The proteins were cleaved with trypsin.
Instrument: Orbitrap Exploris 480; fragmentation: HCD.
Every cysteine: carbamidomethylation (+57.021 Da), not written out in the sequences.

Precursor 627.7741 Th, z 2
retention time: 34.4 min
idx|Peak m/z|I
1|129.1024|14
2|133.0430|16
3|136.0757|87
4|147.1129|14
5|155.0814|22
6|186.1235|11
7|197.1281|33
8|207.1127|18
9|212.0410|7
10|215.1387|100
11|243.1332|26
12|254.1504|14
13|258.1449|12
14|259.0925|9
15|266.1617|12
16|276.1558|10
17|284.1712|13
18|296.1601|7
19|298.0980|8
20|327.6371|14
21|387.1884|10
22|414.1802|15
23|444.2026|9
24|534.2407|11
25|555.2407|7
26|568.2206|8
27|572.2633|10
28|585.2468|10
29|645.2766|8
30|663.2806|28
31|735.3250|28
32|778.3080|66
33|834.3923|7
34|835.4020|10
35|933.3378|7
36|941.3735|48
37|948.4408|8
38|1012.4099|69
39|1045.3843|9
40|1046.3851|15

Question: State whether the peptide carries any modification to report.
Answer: The answer is no.

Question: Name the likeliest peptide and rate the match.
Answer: {"ELAYDEEEEK": "almost certain"}

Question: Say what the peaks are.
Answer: 129.10 (y1-H2O) | 136.08 (Imm-Y) | 147.11 (y1) | 215.14 (a2) | 243.13 (b2) | 258.14 (y2-H2O) | 259.09 (internal-EE) | 276.16 (y2) | 296.16 (b3-H2O) | 387.19 (y3-H2O) | 534.24 (y4) | 645.28 (y5-H2O) | 663.28 (y5) | 778.31 (y6) | 941.37 (y7) | 1012.41 (y8)

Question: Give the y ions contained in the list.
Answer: y1, y2, y4, y5, y6, y7 and y8.

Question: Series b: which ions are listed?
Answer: b2.

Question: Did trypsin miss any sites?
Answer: Zero.